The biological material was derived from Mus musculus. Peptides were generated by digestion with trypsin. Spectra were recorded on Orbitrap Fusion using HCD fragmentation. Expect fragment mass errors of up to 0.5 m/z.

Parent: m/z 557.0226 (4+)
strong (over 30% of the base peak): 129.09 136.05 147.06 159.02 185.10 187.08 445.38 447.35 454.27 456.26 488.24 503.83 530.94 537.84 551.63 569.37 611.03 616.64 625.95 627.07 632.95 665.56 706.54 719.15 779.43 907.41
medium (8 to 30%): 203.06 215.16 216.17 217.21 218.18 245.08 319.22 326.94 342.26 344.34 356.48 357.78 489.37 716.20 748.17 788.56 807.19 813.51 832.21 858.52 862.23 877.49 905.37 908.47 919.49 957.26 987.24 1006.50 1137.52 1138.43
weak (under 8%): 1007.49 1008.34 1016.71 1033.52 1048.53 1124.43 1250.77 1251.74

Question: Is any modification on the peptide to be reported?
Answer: No, none to report.

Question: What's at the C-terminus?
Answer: R, that is, arginine.

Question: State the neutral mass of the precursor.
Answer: 2224.061 Da, which is the difference m/z − 1.00728 multiplied by 4.

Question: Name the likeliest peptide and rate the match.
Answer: QNSTTTGVSVIMVQGHEHGSR (confidence 99%)

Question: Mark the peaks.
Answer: 215.16 -> a2, 245.08 -> y2-NH3, 319.22 -> y3, 454.27 -> y8++, 456.26 -> y4, 488.24 -> b10++, 503.83 -> y9++, 569.37 -> y10++, 625.95 -> y11++, 632.95 -> y18+++, 719.15 -> y13++, 779.43 -> y7, 858.52 -> b9-H2O, 907.41 -> y8, 908.47 -> y8 isotope, 1006.50 -> y9, 1007.49 -> y9 isotope, 1137.52 -> y10, 1250.77 -> y11, 1251.74 -> y11 isotope